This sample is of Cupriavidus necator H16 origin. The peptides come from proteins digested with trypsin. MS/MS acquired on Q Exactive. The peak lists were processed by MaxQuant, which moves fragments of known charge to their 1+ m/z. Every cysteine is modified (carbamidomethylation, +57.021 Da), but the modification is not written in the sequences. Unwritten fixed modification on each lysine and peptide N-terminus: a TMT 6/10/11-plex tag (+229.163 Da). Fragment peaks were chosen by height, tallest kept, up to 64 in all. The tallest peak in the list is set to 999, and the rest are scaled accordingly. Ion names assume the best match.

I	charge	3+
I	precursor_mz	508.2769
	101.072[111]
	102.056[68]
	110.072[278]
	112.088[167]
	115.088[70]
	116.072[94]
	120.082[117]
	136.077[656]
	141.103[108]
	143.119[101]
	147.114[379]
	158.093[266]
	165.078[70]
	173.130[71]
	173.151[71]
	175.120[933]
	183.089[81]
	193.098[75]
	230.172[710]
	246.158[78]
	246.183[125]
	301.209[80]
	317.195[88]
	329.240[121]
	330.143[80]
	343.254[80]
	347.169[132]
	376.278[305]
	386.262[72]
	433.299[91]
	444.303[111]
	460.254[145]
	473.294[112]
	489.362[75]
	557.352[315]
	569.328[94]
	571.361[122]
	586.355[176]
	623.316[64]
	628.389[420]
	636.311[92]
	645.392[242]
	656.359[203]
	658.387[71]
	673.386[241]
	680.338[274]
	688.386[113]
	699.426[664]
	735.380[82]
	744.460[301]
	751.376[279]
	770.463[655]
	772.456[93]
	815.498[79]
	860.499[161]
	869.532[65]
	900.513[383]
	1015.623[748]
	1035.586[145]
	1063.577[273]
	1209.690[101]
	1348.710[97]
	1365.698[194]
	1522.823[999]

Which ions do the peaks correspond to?
y1	175.120
y3	347.169
y4	460.254
y5	623.316
y6	680.338
y7	751.376
b3	586.355
b4	673.386
b5	772.456
b7	900.513
b8	1063.577
b11	1348.710
y1-17	158.093
y3-17	330.143
b3-17	569.328
b4-17	656.359
a4	645.392
a5	744.460
a8	1035.586
precursor	1522.823
immonium R-17	112.088
immonium Y	136.077
tag ion	230.172

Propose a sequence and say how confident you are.
RAQ(deam)SVAGYLGDR
Confidence in the match: 0.95